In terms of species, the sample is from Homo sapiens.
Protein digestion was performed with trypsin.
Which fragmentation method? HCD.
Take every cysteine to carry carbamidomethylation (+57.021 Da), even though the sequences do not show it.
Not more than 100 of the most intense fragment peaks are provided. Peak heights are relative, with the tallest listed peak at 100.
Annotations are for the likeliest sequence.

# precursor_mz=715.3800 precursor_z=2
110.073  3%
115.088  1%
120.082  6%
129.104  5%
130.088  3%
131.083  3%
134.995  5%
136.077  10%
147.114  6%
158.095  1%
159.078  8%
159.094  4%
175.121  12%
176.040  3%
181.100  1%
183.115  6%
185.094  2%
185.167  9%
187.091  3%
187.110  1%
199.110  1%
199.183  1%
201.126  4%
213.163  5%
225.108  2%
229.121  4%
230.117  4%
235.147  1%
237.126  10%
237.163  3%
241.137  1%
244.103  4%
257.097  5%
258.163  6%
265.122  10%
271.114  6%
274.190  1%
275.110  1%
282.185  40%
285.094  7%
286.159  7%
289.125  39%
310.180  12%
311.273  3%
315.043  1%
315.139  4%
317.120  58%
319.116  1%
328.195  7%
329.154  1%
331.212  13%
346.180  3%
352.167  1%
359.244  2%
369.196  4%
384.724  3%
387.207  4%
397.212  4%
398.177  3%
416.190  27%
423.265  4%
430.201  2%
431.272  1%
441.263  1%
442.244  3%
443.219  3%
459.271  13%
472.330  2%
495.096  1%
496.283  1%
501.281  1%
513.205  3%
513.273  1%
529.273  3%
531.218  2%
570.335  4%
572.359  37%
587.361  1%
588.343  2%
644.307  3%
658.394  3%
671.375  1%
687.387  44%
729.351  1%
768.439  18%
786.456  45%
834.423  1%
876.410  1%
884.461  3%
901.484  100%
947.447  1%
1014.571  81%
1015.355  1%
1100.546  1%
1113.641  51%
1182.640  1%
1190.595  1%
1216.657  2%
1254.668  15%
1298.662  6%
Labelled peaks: 175.121 [y1] | 274.190 [y2] | 331.212 [y3] | 459.271 [y4] | 572.359 [y5] | 687.387 [y6] | 786.456 [y7] | 901.484 [y8] | 1014.571 [y9] | 1113.641 [y10] | 644.307 [b5] | 158.095 [y1-NH3] | 441.263 [y4-H2O] | 442.244 [y4-NH3] | 768.439 [y7-H2O] | 384.724 [y7-H2O 2+] | 884.461 [y8-NH3] | 129.104 [a1] | 185.167 [int VL-CO] | 201.126 [int LD-CO] | 213.163 [int VL] | 229.121 [int LD] | 443.219 [int LDVD]
Assignment: [+43.0058]-ICVLDVDLQGVR, high, 99%
Mods: carbamylation on the N-terminus
Chemical formula: C60H104N18O20S
Calculated mass: 1428.7395 Da
Mass error: +4.2 ppm
Explained intensity: 53%
Bond coverage: 10 of 11
Protein match: Guanylate kinase (GUK1, Q16774)
Position in protein: 97-108
Precursor neutral mass: 1428.745 Da
Order taken from the database: I1-C2